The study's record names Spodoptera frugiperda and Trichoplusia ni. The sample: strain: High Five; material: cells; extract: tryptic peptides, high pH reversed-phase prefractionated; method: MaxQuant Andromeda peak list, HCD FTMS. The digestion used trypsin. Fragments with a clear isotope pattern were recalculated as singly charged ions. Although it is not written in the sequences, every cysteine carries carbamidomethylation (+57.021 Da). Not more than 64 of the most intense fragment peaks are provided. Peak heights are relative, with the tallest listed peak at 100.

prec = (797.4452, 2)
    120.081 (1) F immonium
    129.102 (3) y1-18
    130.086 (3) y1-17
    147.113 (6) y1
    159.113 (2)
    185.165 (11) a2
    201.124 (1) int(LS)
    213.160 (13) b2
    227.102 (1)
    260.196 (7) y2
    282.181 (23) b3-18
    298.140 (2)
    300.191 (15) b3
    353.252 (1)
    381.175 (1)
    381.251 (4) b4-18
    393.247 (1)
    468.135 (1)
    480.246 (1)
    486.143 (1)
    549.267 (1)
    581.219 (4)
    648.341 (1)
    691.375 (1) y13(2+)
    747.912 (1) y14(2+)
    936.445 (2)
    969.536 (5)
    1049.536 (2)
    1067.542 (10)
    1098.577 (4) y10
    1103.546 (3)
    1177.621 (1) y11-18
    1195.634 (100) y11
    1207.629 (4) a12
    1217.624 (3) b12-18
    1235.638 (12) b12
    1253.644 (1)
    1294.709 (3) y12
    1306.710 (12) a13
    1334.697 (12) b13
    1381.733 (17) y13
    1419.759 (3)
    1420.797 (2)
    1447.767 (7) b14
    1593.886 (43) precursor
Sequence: VLSVPEATPFTAVLK plus a sodium ion in place of a proton (+21.982 Da), site not determined (prob. 90%)
Observed mass: 1592.876 Da